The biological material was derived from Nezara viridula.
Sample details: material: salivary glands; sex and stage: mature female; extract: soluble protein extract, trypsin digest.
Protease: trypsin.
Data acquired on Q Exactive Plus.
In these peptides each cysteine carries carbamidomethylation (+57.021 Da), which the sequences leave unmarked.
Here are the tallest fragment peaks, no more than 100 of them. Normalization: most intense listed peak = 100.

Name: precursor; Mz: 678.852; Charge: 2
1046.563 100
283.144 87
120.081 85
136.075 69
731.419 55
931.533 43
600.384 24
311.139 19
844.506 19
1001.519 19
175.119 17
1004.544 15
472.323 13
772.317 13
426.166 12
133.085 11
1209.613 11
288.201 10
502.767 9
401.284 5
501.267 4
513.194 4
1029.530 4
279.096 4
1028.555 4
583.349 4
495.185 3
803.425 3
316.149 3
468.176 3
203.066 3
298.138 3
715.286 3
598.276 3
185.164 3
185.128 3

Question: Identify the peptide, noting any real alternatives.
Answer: FYDSLMQAILR - near certain, 99%

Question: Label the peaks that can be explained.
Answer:
175.119  y1
288.201  y2
401.284  y3
472.323  y4
600.384  y5
731.419  y6
844.506  y7
931.533  y8
1046.563  y9
1209.613  y10
311.139  b2
426.166  b3
513.194  b4
583.349  y5-NH3
1028.555  y9-H2O
1029.530  y9-NH3
495.185  b4-H2O
283.144  a2
185.128  internal-AI
203.066  internal-DS
279.096  internal-YD
298.138  internal-DSL-H2O
316.149  internal-DSL
120.081  immonium F
136.075  immonium Y

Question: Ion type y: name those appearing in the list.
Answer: y1, y2, y3, y4, y5, y6, y7, y8, y9 and y10.

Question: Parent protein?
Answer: Protein pelota homolog (NEZAVI_LOCUS9283, A0A9P0HDS6), residues 185 to 195.